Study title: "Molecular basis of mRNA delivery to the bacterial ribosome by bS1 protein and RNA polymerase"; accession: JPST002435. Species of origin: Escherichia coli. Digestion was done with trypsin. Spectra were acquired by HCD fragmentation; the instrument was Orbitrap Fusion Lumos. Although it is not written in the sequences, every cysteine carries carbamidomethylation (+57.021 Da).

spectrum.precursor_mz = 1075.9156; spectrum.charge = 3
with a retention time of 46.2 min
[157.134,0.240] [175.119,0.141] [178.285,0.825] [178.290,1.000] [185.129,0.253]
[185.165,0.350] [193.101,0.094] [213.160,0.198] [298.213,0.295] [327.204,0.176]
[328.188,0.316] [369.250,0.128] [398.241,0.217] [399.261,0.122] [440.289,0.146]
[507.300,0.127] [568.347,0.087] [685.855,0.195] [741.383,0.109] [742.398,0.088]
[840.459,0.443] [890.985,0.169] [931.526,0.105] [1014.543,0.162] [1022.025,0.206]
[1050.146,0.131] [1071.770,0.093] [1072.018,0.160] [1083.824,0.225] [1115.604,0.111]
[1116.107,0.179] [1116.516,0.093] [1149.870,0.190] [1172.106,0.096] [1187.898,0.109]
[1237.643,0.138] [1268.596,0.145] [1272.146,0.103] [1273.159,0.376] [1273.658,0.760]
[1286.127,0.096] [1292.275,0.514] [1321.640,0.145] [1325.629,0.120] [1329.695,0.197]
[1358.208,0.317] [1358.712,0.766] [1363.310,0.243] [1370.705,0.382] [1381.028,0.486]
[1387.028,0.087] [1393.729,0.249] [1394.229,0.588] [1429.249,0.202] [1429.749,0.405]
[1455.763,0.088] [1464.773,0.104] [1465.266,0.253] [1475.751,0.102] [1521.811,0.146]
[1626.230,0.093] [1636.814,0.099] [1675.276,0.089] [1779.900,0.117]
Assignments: y8 = 931.53, y20²⁺ = 1115.60, y22²⁺ = 1237.64, y23²⁺ = 1273.16, y24²⁺ = 1329.70, y25²⁺ = 1358.21, y26²⁺ = 1393.73, y27²⁺ = 1429.25, y28²⁺ = 1464.77, y29³⁺ = 1014.54, b2 = 185.13, b3 = 298.21, b4 = 369.25, b5 = 440.29, b7 = 568.35, a2 = 157.13, internal LAAA = 327.20, y20²⁺ 13C = 1116.11, y23²⁺ 13C = 1273.66, y25²⁺ 13C = 1358.71, y26²⁺ 13C = 1394.23, y27²⁺ 13C = 1429.75, y28²⁺ 13C = 1465.27
Proposed sequence: AILAAAGIAEDVKISELSEGQIDTLRDEVAK (prob. 90%)
Modifications: none; Molecular formula: C139H237N37O50; Precursor mass error: +3.4 ppm; Share of listed intensity explained: 42%; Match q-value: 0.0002; Source protein: Small ribosomal subunit protein uS13 (rpsM, P0A7T1); Protein positions: 32-62; Species: Escherichia coli